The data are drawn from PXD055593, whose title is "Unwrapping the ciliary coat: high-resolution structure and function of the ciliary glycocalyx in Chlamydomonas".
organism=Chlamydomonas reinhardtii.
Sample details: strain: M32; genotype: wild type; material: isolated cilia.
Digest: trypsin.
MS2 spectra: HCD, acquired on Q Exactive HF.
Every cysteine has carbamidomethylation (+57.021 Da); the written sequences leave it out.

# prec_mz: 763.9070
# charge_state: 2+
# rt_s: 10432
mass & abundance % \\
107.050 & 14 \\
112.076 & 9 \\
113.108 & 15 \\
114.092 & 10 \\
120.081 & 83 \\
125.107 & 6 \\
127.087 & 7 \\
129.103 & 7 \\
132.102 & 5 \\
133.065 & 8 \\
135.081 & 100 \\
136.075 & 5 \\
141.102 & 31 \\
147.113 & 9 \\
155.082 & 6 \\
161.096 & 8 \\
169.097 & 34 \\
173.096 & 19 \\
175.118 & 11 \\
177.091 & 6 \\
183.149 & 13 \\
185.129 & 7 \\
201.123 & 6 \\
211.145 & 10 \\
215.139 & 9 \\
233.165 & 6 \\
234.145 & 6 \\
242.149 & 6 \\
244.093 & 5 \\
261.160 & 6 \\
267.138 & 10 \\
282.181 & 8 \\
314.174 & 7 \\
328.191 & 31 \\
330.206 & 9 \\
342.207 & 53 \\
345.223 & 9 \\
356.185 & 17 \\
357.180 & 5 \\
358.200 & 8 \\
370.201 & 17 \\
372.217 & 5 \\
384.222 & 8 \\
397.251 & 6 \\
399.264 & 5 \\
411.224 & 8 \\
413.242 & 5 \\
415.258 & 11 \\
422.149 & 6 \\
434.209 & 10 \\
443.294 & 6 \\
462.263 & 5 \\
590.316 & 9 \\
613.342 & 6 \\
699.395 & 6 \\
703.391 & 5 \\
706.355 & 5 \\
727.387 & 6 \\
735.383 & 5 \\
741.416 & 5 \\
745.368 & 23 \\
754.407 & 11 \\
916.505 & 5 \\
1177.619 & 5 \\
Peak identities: y_1 +K = 147.113, y_2 +S = 234.145, y_4 +DL = 462.263, y_5 +Q = 590.316, y_6 +L = 703.391, y_9 +AAA = 916.505, b_2 +PA = 169.097, b_3 +L = 282.181, b_4 +E = 411.224, y_1-H2O = 129.103, y_3-NH3 = 330.206, a_2 = 141.102
Putative IDs:
1. PALEEAAAALQDLSK: 0.99
Modifications: none | Molecular formula: C66H111N17O24 | Calculated monoisotopic mass: 1525.7988 Da | Precursor error: +0.4 ppm | Bonds covered: 9 of 14 | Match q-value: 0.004 | Cleavage: one end was not made by the enzyme | Residues whose order the peaks leave open: P1-A2, E5-A6, D12-L13